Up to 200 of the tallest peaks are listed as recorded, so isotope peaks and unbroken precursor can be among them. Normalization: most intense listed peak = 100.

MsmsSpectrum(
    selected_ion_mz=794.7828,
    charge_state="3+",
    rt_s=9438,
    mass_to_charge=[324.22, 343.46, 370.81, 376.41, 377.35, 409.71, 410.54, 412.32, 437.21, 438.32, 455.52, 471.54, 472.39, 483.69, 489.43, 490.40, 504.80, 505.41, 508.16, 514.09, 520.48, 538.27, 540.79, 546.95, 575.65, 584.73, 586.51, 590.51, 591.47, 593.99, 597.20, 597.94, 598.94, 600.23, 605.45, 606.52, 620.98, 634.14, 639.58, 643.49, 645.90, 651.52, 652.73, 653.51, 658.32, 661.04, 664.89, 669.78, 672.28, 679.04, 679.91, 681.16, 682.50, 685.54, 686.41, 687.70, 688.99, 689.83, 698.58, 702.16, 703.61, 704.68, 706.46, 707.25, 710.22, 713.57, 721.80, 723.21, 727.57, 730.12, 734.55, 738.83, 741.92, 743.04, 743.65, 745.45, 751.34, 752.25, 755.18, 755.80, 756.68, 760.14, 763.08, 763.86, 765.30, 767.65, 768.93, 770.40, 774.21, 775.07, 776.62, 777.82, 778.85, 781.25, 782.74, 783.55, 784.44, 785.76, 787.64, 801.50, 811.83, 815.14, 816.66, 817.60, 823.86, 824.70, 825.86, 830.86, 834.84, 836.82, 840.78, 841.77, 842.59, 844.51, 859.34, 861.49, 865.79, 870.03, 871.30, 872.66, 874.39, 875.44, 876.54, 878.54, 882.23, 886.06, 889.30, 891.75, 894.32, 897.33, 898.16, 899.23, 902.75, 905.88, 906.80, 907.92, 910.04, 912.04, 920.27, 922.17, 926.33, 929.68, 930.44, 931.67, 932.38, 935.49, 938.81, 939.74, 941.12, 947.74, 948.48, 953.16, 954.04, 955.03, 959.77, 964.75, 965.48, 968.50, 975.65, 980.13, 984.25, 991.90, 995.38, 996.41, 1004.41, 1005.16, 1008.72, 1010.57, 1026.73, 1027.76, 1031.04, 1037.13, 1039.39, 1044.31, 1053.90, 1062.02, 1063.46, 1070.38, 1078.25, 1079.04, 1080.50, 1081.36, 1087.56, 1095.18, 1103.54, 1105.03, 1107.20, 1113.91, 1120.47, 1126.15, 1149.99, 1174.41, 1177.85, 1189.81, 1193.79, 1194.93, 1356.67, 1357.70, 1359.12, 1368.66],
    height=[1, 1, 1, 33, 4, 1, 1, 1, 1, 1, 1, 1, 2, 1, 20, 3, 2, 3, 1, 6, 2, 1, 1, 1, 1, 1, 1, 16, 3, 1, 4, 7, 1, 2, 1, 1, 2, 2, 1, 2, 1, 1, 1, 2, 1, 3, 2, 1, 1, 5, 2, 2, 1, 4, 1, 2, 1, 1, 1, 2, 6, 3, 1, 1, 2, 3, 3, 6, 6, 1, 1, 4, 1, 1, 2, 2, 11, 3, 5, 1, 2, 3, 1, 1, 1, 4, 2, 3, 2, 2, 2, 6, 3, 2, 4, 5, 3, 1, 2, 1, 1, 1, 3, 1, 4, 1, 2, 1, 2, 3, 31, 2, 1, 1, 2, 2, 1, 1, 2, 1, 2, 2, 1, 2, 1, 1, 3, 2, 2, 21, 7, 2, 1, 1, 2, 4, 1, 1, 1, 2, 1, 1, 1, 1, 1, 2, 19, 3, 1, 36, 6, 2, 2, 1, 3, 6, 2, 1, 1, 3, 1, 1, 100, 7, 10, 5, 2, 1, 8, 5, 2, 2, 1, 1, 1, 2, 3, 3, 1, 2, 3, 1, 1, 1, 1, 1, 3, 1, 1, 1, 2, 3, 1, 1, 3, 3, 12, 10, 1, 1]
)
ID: (tmt)-EDWYEQLYPLILTLK(tmt)
Chance of being right: 99%
Other candidates: none close
Modifications: a TMT 6/10/11-plex tag on the N-terminus and a TMT 6/10/11-plex tag on K15; Share of listed intensity explained: 50%; Cleavages seen: 8 of 14; Observed mass: 2381.327 Da
What each peak is:
y1 376.41
y1 13C 377.35
y2 489.43
y2 13C 490.40
y7(2+) 514.09
y3 590.51
y3 13C 591.47
y4-H2O 685.54
y4-H2O 13C 686.41
y4 703.61
y5 816.66
y5 13C 817.60
b11(2+) 840.78
b12(2+) 897.33
b13-H2O(2+) 938.81
b13(2+) 947.74
b14-H2O(2+) 995.38
b14(2+) 1004.41
y7 1026.73
y7 13C 1027.76
b6 1080.50
b6 13C 1081.36
b7 1193.79
b8 1356.67
b8 13C 1357.70

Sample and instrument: This one is from Homo sapiens. Digested with trypsin. The peptide ions were fragmented by CID; the mass spectrometer was Orbitrap Fusion Lumos. Fragment masses are of low resolution, good to about 0.5 m/z.